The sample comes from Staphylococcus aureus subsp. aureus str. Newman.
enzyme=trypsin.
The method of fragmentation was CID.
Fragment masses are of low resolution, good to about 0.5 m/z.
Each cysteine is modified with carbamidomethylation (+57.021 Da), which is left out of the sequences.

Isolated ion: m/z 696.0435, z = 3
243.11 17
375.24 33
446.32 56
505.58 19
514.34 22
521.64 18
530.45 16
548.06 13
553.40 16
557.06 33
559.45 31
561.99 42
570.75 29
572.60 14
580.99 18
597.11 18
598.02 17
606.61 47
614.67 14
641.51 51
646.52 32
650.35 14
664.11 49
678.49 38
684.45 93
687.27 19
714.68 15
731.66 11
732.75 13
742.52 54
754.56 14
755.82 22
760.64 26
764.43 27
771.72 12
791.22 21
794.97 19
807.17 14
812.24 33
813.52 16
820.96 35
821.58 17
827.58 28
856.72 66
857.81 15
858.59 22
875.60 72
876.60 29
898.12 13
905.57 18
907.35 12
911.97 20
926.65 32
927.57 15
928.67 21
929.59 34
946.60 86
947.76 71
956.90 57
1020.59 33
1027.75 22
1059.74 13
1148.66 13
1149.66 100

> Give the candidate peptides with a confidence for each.
LDKANVDAVTLADNSLATVR
ID confidence: firm, 99%

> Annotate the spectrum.
y3 at 375.24; y4 at 446.32; y5 at 559.45; y6 at 646.52; y7 at 760.64; y8 at 875.60; y9 at 946.60; y10 at 1059.74; y10²⁺ at 530.45; y11²⁺ at 580.99; y18²⁺ at 929.59; b6 at 641.51; b8 at 827.58; b9 at 926.65; b10 at 1027.75; b10²⁺ at 514.34; b12²⁺ at 606.61; b13²⁺ at 664.11; b16²⁺ at 820.96; b17²⁺ at 856.72; b18²⁺ at 907.35; b19²⁺ at 956.90; y14-H2O²⁺ at 714.68; b10-H2O²⁺ at 505.58; b18-H2O²⁺ at 898.12; y8 iso1 at 876.60; b9 iso1 at 927.57

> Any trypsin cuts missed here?
1, located after K3.

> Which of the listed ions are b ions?
b6, b8, b9, b10, b12, b13, b16, b17, b18 and b19.

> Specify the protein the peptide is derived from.
5-methyltetrahydrofolate-homocysteine methyltransferase (metH, A0A0H3KAS5), residues 345 to 364.

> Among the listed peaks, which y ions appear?
y3, y4, y5, y6, y7, y8, y9, y10, y11 and y18.